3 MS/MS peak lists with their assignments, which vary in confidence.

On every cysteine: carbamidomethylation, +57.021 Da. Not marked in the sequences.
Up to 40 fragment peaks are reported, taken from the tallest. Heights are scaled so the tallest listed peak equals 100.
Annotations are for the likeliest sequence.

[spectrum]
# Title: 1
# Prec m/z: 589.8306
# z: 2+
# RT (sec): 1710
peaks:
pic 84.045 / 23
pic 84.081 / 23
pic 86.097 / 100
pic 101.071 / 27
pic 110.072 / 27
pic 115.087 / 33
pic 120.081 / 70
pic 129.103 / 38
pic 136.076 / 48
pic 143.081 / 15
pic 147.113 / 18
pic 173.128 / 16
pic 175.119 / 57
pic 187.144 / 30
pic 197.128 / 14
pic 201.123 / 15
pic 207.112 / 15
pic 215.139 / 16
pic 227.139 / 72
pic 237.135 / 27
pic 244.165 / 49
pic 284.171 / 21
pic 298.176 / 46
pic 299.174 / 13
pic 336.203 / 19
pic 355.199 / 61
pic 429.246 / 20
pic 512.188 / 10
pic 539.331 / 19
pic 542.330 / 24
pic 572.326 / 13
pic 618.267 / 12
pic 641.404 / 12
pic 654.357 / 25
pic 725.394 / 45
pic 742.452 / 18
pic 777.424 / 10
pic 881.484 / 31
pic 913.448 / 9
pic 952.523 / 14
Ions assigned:
y1 147.113
y6 654.357
y9 881.484
y10 952.523
b2 227.139
b3 298.176
y1-H2O 129.103
y2-NH3 201.123
internal VAAG 299.174
imm. E-H2O 84.045
imm. K-NH3 84.081
imm. L/I 86.097
imm. H 110.072
Candidate: [+27.9949]-VVAAGVGELHAK (0.35)

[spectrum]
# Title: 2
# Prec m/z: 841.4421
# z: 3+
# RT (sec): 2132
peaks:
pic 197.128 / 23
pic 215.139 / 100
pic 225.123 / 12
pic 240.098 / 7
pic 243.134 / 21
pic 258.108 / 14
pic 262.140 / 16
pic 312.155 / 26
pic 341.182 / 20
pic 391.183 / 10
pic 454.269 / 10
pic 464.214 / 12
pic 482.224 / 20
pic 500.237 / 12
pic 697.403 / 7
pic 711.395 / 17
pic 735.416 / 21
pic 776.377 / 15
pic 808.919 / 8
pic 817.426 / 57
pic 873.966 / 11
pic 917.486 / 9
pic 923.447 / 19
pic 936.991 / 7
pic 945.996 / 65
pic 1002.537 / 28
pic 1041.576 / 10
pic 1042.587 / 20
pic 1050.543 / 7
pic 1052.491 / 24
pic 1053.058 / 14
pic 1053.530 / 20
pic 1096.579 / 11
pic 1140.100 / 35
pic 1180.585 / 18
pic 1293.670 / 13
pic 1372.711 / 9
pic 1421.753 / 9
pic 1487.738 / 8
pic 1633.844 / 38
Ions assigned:
y20^2+ 1096.579
y21^2+ 1140.100
b2 243.134
b2-H2O 225.123
b3-H2O 312.155
a2 215.139
Candidate: IESGDATDLSFKRGGQIETLDIR as its M+1 isotope (0.55) / ITDSSPSSTSTSNSQRLDILKQR as its M+1 isotope (0.15)
More than one sequence is compatible with the scan.

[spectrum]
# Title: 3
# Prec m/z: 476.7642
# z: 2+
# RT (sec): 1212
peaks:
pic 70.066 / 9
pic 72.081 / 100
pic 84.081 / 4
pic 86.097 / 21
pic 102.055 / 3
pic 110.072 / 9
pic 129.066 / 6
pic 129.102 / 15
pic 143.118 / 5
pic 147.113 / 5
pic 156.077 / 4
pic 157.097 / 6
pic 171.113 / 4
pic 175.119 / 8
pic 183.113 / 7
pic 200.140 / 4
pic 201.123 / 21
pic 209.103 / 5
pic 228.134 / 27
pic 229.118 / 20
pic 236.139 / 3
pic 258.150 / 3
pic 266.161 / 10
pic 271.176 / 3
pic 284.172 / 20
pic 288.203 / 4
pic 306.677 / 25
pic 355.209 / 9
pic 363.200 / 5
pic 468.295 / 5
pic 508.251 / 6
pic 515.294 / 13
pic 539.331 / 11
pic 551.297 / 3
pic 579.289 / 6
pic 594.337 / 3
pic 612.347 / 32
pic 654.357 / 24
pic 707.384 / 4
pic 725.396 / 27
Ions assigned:
y1 147.113
y3 355.209
y4 468.295
y6 654.357
y1-H2O 129.102
y2-H2O 200.140
y2-NH3 201.123
internal AGV 228.134
imm. V 72.081
imm. K-NH3 84.081
imm. L/I 86.097
imm. E 102.055
imm. H 110.072
Candidate: AAGVGELHAK (0.75)

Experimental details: Proteolytic enzyme: trypsin. Mass spectrometer: Q Exactive HF. Fragmentation method: HCD.